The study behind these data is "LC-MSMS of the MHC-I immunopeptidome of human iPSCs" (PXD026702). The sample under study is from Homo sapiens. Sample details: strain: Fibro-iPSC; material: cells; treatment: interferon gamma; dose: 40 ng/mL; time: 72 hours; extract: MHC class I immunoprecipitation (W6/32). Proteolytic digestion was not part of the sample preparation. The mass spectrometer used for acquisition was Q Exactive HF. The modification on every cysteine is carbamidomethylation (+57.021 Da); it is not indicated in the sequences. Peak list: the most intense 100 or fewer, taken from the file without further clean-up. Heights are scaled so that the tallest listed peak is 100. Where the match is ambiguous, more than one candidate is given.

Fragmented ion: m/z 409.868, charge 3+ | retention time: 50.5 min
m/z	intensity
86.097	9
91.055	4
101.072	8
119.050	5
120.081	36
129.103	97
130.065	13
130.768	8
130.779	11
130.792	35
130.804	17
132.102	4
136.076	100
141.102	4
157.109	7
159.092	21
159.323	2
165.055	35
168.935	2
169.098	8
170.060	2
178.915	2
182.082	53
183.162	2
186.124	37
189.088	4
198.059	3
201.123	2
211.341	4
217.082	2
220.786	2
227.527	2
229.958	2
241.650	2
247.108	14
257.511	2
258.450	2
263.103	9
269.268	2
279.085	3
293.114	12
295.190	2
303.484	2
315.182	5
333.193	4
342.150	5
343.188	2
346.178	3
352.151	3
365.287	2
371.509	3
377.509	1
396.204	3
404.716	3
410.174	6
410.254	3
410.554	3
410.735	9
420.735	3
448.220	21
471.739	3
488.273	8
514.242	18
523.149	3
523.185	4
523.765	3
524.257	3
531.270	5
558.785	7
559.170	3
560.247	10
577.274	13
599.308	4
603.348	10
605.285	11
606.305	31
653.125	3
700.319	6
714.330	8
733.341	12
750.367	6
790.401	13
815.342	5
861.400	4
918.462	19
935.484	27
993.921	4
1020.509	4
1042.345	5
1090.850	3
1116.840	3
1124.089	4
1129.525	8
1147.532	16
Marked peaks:
182.082 → y1
186.124 → b2
333.193 → b3
448.220 → b4
790.401 → b6
918.462 → b7
523.765 → b8++
293.114 → y2-NH3
577.274 → y4-NH3
169.098 → b2-NH3
315.182 → b3-H2O
599.308 → int(WRQQ)
605.285 → int(FDWR)
101.072 → Imm-Q
120.081 → Imm-F
136.076 → Imm-Y
159.092 → Imm-W
Putative IDs:
1) GKFDWRQQY, probability 99%
Mods: none
Bond coverage: 6 of 8
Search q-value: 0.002
Source protein: ER membrane protein complex subunit 1 (EMC1, Q8N766)
Protein positions: 28-36
Taxon: Homo sapiens
Precursor neutral mass: 1226.582 Da
Order not shown by the fragments: G1-K2, W5-R6